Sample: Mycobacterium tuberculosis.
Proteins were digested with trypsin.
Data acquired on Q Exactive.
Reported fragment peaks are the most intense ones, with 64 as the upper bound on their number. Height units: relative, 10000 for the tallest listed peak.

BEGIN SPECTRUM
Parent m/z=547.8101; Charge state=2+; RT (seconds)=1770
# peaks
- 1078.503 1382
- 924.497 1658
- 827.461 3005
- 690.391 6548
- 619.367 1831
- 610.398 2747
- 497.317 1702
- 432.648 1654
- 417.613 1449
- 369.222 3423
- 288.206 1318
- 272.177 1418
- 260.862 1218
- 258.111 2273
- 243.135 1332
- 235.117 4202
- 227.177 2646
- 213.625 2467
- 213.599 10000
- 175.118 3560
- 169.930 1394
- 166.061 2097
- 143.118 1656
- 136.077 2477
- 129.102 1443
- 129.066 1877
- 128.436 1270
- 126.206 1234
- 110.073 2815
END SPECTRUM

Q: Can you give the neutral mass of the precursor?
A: 1093.606 Da, i.e. (m/z − 1.00728) × 2.

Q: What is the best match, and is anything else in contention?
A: VAPHALSMLR
Probability: 0.99

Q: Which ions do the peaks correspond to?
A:
  175.118 y1
  288.206 y2
  619.367 y5
  690.391 y6
  827.461 y7
  924.497 y8
  143.118 a2
  110.073 immonium H

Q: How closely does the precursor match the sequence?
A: The error is -0.9 ppm, given a calculated m/z of 547.8106.

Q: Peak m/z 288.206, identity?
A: The signal at m/z 288.206 is annotated y2: the last 2 residues (LR), charge 1+.